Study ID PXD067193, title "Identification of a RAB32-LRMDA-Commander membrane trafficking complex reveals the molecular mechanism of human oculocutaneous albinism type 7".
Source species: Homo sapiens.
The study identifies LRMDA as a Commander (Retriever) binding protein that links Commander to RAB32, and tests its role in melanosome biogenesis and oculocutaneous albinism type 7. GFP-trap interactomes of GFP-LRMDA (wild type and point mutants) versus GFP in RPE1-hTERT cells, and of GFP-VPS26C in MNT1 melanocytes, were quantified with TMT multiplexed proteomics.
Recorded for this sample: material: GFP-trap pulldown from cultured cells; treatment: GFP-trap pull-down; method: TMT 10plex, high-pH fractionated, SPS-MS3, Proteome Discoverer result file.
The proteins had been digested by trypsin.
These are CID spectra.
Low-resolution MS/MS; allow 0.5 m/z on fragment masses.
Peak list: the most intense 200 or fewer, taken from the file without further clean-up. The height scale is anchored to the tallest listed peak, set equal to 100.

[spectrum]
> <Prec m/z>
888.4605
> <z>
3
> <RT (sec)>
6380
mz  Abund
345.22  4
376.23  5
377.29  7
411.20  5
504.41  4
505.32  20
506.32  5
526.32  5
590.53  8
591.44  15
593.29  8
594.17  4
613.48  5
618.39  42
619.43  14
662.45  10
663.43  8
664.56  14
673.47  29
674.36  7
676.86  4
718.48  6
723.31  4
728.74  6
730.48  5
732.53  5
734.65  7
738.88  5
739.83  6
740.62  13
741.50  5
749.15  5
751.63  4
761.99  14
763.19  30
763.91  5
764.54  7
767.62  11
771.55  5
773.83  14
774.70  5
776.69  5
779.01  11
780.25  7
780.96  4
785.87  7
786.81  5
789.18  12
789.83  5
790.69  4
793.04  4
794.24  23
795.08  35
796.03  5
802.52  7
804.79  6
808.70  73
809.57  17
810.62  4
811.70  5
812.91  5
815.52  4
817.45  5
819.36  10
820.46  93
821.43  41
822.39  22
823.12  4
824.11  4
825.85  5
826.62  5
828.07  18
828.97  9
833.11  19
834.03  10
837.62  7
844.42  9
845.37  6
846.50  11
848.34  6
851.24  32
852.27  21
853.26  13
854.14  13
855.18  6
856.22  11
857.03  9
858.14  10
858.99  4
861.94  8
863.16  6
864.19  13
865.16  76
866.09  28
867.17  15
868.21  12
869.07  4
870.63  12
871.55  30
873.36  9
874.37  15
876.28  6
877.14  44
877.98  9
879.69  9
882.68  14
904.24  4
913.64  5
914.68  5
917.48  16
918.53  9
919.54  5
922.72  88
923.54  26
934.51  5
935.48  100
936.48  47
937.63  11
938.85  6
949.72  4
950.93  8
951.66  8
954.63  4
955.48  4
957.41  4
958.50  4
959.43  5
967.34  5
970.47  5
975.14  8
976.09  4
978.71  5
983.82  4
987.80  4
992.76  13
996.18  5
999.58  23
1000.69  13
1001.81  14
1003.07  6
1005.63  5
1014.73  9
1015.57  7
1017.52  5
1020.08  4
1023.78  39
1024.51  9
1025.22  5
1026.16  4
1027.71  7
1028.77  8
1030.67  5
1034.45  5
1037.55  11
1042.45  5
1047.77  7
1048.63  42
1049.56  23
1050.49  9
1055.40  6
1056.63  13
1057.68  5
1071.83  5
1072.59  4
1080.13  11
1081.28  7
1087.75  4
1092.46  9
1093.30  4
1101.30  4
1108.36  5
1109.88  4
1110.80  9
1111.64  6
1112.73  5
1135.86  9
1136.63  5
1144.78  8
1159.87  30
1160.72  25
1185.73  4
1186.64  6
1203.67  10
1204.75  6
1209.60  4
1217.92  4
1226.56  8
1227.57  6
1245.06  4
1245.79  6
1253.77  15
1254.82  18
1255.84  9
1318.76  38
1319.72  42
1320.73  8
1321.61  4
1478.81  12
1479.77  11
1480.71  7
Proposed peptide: (+229.16)-FQLPGNIGFDC(+57.02)HLN(+0.98)GTASQK(+229.16) (99%)
Mods: a TMT 6/10/11-plex tag on the N-terminus, carbamidomethylation on C11, deamidation on N14 and a TMT 6/10/11-plex tag on K20
Monoisotopic mass: 2662.3579 Da
Matched intensity: 41%
Annotated peaks: 935.48 -> y_7, 820.46 -> y_6, 922.72 -> b_14++, 865.16 -> b_13++, 808.70 -> b_12++, 936.48 -> y_7 isotope, 1048.63 -> y_8, 618.39 -> b_3, 821.43 -> y_6 isotope, 1023.78 -> y_17++, 1318.76 -> b_10, 673.47 -> y_10++, 999.58 -> b_7, 1049.56 -> y_8 isotope, 505.32 -> b_2, 833.11 -> y_13++, 917.48 -> y_7-H2O, 591.44 -> y_3, 882.68 -> precursor-H2O+++, 619.43 -> b_3 isotope, 1001.81 -> b_16++, 1056.63 -> b_8, 1000.69 -> b_7 isotope, 1478.81 -> b_11, 1479.77 -> b_11 isotope, 1080.13 -> y_18++, 662.45 -> y_4, 1203.67 -> b_9, 918.53 -> y_7-H2O isotope, 975.14 -> y_16++, 1144.78 -> b_19++, 377.29 -> b_1, 1204.75 -> b_9 isotope, 1057.68 -> b_8 isotope, 506.32 -> b_2 isotope, 376.23 -> y_1, 504.41 -> y_2